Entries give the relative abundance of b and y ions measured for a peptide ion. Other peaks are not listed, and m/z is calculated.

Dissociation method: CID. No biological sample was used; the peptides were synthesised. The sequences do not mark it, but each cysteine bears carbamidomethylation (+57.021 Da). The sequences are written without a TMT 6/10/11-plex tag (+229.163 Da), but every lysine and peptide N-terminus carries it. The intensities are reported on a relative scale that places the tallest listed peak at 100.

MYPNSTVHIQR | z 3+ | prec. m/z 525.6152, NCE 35
175.119: 5 y1+
277.164: 23 y4++
303.178: 10 y2+
326.698: 8 y5++
361.211: 15 b1+
377.222: 23 y6++
416.262: 23 y3+
420.738: 10 y7++
477.759: 26 y8++
553.320: 62 y4+
580.292: 28 b8++
607.817: 13 y10++
621.327: 5 b3+
636.834: 15 b9++
652.389: 100 y5+
700.863: 15 b10++
735.370: 15 b4+
753.437: 5 y6+
822.402: 5 b5+
840.469: 5 y7+
923.449: 5 b6+
1022.518: 10 b7+

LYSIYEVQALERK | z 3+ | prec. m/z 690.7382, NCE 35
266.692: 20 y2++
331.213: 2 y3++
343.254: 24 b1+
376.276: 37 y1+
423.274: 4 y5++
487.303: 9 y6++
506.318: 13 b2+
532.377: 9 y2+
536.837: 91 y7++
593.350: 17 b3+
601.359: 7 y8++
661.419: 22 y3+
682.890: 26 y9++
706.434: 41 b4+
739.432: 15 y10++
774.503: 11 y4+
782.948: 41 y11++
845.541: 9 y5+
847.969: 20 b12++
864.480: 100 y12++
869.497: 20 b5+
973.599: 9 y6+
998.540: 41 b6+
1072.668: 4 y7+
1097.608: 9 b7+
1201.710: 2 y8+
1225.667: 11 b8+
1296.704: 4 b9+
1364.774: 2 y9+
1538.830: 4 b11+

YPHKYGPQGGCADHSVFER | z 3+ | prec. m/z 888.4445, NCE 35
304.162: 2 y2+
393.234: 14 b1+
451.230: 3 y3+
480.730: 2 y8++
490.286: 1 b2+
492.805: 8 b4++
550.298: 3 y4+
560.746: 4 y9++
574.337: 9 b5++
602.848: 9 b6++
617.767: 5 y11++
627.345: 5 b3+
637.330: 10 y5+
651.374: 5 b7++
681.796: 3 y12++
715.403: 8 b8++
730.323: 7 y13++
743.914: 6 b9++
758.833: 7 y14++
772.425: 9 b10++
774.389: 73 y6+
840.365: 11 y15++
852.440: 12 b11++
945.472: 100 b13++
960.453: 3 y8+
984.603: 4 b4+
1014.002: 8 b14++
1018.994: 8 y16++
1057.518: 6 b15++
1087.524: 6 y17++
1107.052: 4 b16++
1120.484: 3 y9+
1136.050: 56 y18++
1147.666: 3 b5+
1177.505: 6 y10+
1180.586: 4 b17++
1204.688: 4 b6+
1234.527: 6 y11+
1245.107: 25 b18++
1459.638: 2 y13+
1516.660: 5 y14+
1679.723: 3 y15+

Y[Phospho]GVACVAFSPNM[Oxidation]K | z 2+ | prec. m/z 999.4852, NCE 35
376.276: 10 y1+
473.200: 5 b1+
523.311: 5 y2+
530.221: 4 b2+
629.290: 14 b3+
637.354: 3 y3+
700.327: 15 b4+
734.407: 35 y4+
821.439: 32 y5+
860.357: 12 b5+
959.426: 100 b6+
968.507: 45 y6+
1030.463: 26 b7+
1039.544: 22 y7+
1138.613: 7 y8+
1177.531: 45 b8+
1264.563: 5 b9+
1298.643: 10 y9+
1361.616: 4 b10+
1369.681: 9 y10+
1468.749: 1 y11+
1475.659: 4 b11+
1525.770: 6 y12+
1622.695: 3 b12+

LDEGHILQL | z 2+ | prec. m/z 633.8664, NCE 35
260.160: 4 y2+
373.245: 3 y3+
391.206: 20 b5++
447.748: 29 b6++
458.281: 5 b2+
486.329: 2 y4+
504.290: 29 b7++
568.319: 100 b8++
587.324: 3 b3+
644.345: 2 b4+
680.409: 2 y6+
781.404: 12 b5+
809.452: 2 y7+
894.488: 19 b6+
1007.572: 19 b7+